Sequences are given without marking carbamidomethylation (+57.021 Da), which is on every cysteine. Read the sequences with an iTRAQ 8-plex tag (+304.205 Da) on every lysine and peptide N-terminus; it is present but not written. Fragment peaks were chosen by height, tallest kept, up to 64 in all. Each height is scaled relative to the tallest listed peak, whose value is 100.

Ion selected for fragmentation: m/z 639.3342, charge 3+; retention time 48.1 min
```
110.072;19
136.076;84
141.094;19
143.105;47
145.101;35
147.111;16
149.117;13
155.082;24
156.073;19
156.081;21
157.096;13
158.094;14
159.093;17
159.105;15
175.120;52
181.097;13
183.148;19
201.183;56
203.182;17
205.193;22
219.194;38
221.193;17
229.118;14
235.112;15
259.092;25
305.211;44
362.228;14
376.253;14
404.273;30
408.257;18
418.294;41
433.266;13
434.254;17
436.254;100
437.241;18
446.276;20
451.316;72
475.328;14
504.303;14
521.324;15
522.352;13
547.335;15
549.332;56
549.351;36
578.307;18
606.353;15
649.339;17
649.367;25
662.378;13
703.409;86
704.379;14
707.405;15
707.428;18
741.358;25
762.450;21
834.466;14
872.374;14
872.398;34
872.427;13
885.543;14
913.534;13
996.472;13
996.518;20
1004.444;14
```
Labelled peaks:
y1 +R: 175.120
y4 +QFQ: 578.307
y5 +Y: 741.358
y6 +M: 872.398
b1 +M: 436.254
b2 +L: 549.332
b4 +PG: 703.409
b6 +PL: 913.534
y1-NH3: 158.094
a1: 408.257
a6: 885.543
Y immonium: 136.076
cleaved tag: 305.211
Best candidate: MLPGPLMMYQFQR (prob. 0.99)
Molecular formula: C80[13C]7H138N21[15N]O20S3
Mass error: -0.9 ppm
Backbone bonds with an ion: 8 of 12
Protein match: Rho GTPase-activating protein 26 (ARHGAP26, A0ABI7YFK0)
Position in protein: 459-471
Species: Felis catus
Residues whose order the peaks leave open: P3-G4, P5-L6, Q10-Q12

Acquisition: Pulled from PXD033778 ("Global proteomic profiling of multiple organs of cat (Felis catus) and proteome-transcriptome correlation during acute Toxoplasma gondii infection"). organism=Felis catus. The sample: time: 7 days post-infection. Proteolysis: trypsin. Instrument: TripleTOF 5600.